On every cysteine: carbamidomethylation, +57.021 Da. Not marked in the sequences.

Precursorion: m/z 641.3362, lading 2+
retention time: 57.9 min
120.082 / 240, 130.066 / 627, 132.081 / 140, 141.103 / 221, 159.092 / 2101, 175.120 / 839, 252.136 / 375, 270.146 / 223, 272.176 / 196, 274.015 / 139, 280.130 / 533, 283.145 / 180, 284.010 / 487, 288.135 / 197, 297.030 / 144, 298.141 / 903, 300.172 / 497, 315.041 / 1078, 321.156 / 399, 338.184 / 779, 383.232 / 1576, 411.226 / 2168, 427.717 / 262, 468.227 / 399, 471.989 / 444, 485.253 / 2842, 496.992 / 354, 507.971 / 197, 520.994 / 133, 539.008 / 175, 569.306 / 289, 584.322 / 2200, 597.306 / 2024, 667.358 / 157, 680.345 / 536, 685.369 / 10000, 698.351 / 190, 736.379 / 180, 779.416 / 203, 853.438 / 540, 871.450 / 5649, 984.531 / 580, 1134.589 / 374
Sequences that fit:
1) (-17.03)-QSVLWTVFYR (0.99)
Modifications: cyclisation to pyroglutamate on the N-terminus
Precursor mass error: +1.9 ppm
Intensity explained: 87%
Cleavages seen: 7 of 9
Order not shown by the fragments: Q1-V3
Peak assignments:
m/z 120.082: imm(F)
m/z 159.092: imm(W)
m/z 175.120: y1
m/z 270.146: a3
m/z 272.176: internal LW-CO
m/z 280.130: b3-H2O
m/z 288.135: internal WT
m/z 298.141: b3
m/z 300.172: internal LW
m/z 321.156: y2-NH3
m/z 338.184: y2
m/z 383.232: a4
m/z 411.226: b4
m/z 427.717: y6-NH3++
m/z 468.227: y3-NH3
m/z 485.253: y3
m/z 584.322: y4
m/z 597.306: b5
m/z 667.358: y5-H2O
m/z 680.345: b6-H2O
m/z 685.369: y5
m/z 698.351: b6
m/z 779.416: b7-H2O
m/z 853.438: y6-H2O
m/z 871.450: y6
m/z 984.531: y7

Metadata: Organism: Homo sapiens. Frag. method: HCD.